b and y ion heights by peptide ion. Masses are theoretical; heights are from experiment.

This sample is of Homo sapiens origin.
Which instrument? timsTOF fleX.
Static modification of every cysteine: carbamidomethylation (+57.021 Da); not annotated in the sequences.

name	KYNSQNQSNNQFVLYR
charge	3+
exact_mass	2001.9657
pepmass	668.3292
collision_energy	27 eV
m/z (Th)  height  Annotation
292.166  57.4  b2
338.182  51.2  y2
368.175  66.7  b6 2+
413.235  70.4  y6 2+
432.204  62.9  b7 2+
451.266  42.6  y3
470.256  71.6  y7 2+
475.720  79.0  b8 2+
493.241  44.4  b4
527.277  57.4  y8 2+
550.335  100.0  y4
589.763  62.4  b10 2+
621.299  38.3  b5
634.823  50.6  y10 2+
653.792  95.7  b11 2+
691.844  42.0  y11 2+
697.403  62.9  y5
727.326  80.9  b12 2+
735.342  38.9  b6
755.873  61.1  y12 2+
776.861  50.0  b13 2+
799.390  79.6  y13 2+
825.462  38.3  y6
863.401  6.8  b7
937.943  56.2  y15 2+
939.505  47.5  y7
950.433  74.1  b8
1053.548  28.4  y8
1064.476  34.6  b9
1140.580  33.3  y9
1306.577  14.8  b11

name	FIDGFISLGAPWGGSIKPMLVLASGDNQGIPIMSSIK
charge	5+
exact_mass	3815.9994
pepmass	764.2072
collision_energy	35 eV
m/z (Th)  height  Annotation
376.187  23.4  b3
388.223  71.3  y7 2+
433.208  37.2  b4
434.261  33.0  y4
444.765  73.9  y8 2+
537.305  20.2  y10 2+
565.301  31.4  y5
580.277  17.6  b5
678.385  31.4  y6
693.361  37.8  b6
759.385  43.1  y15 2+
775.438  100.0  y7
780.393  47.3  b7
888.522  30.9  y8
893.477  11.7  b8
945.544  52.6  y9
950.498  36.2  b9
1021.535  28.2  b10
1036.050  45.2  y20 2+
1044.553  36.7  b20 2+
1073.602  14.4  y10
1094.087  34.0  b21 2+
1118.588  38.8  b11
1186.148  41.0  b23 2+
1418.710  33.0  b14

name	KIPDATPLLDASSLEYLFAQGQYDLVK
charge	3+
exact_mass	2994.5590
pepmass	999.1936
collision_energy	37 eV
m/z (Th)  height  Annotation
474.292  39.3  y4
611.838  56.0  b12 2+
626.351  47.3  b6
637.356  43.3  y5
765.414  39.3  y6
776.417  60.0  b15 2+
822.436  40.0  y7
836.488  49.3  b8
843.940  36.0  y14 2+
857.949  53.3  b16 2+
914.491  100.0  b17 2+
949.572  15.3  b9
950.494  71.3  y8
988.025  22.0  b18 2+
1021.531  34.0  y9
1023.543  63.3  b19 2+
1024.005  28.7  y18 2+
1087.573  69.3  b20 2+
1168.600  41.3  y10
1185.615  29.3  y21 2+
1319.158  50.7  b24 2+
1377.697  54.0  y25 2+
1573.790  6.7  y13

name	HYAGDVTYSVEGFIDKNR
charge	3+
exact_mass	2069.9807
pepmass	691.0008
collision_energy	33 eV
m/z (Th)  height  Annotation
301.130  70.2  b2
372.167  56.0  b3
372.669  74.4  b7 2+
396.722  6.0  y6 2+
417.257  66.7  y3
425.233  56.0  y7 2+
429.188  42.3  b4
489.754  71.4  y8 2+
497.717  59.5  b9 2+
532.284  48.2  y4
539.288  97.6  y9 2+
544.215  56.5  b5
547.251  46.4  b10 2+
582.804  50.6  y10 2+
640.283  48.8  b12 2+
643.283  61.9  b6
645.368  42.8  y5
664.336  39.9  y11 2+
714.859  53.6  y12 2+
744.331  70.8  b7
764.394  66.1  y13 2+
792.436  45.8  y6
821.907  54.2  y14 2+
849.458  89.3  y7
850.418  80.4  y15 2+
885.936  94.6  y16 2+
907.394  52.4  b8
967.468  100.0  y17 2+
978.500  67.3  y8
994.427  40.5  b9
1077.569  46.4  y9
1093.495  14.9  b10
1164.601  24.4  y10
1279.559  28.0  b12
1327.664  14.3  y11

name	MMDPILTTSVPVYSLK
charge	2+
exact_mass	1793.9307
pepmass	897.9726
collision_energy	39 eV
m/z (Th)  height  Annotation
347.229  27.4  y3
378.115  25.6  b3
475.168  28.8  b4
588.252  42.5  b5
609.361  28.8  y5
701.336  100.0  b6
706.413  72.6  y6
802.384  27.4  b7
805.482  51.6  y7
892.514  31.1  y8
903.431  51.6  b8
990.463  22.4  b9
993.562  69.4  y9
1089.532  26.0  b10
1094.609  81.7  y10
1207.693  26.5  y11
1285.653  5.0  b12
1417.830  31.5  y13

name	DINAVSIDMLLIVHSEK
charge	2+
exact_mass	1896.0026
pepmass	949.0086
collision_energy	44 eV
m/z (Th)  height  Annotation
414.198  32.2  b4
500.246  35.0  y4
599.315  72.9  y5
600.299  40.7  b6
712.399  33.9  y6
713.383  100.0  b7
1069.607  33.9  y9
1072.534  31.6  b10
1185.618  34.5  b11
1298.702  8.5  b12